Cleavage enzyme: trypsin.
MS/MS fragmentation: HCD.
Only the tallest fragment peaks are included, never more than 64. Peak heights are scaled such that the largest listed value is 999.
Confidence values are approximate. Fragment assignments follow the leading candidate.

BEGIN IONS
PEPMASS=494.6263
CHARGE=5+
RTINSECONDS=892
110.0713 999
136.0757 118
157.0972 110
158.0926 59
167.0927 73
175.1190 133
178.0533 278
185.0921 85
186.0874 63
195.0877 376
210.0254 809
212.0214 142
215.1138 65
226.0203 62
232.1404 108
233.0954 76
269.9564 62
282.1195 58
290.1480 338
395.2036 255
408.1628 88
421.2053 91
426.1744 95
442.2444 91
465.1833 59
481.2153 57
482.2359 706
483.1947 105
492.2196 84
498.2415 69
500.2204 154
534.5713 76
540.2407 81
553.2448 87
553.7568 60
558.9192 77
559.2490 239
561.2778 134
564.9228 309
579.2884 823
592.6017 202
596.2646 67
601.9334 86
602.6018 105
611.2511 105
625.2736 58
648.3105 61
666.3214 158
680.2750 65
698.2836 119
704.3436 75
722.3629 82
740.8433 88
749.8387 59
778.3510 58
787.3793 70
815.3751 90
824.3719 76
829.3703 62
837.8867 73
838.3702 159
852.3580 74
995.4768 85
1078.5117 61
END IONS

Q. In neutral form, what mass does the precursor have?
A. It comes to 2468.095 Da, via (m/z − 1.00728) × 5.

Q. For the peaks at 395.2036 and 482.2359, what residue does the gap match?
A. With a residue mass of 87.0320, serine (S) matches the gap of 87.0323.

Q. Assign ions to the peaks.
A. y1 (175.1190), y2 (232.1404), y3 (395.2036), y4 (482.2359), y5 (579.2884), y5^2 (290.1480), y6 (666.3214), y13^2 (648.3105), y15^2 (740.8433), y17^2 (837.8867), b2 (195.0877), b3 (282.1195), b5 (426.1744), b6 (483.1947), b7 (611.2511), b8 (698.2836), b10 (852.3580), b16^3 (492.2196), b18^3 (540.2407), b19^2 (838.3702), b19^3 (559.2490), b20^3 (601.9334), y1-NH3 (158.0926), y2-NH3 (215.1138), y5-H2O (561.2778), b5-H2O (408.1628), b6-H2O (465.1833), b6-H2O^2 (233.0954), b8-H2O (680.2750), b19-H2O^2 (829.3703), a2 (167.0927), internal-SP-CO (157.0972), internal-SP (185.0921), internal-GQ (186.0874), imm(H) (110.0713), imm(Y) (136.0757)

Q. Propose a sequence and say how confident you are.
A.
1. HGSGSGQSPGHGQRGSGSGQSPSYGR, probability 99%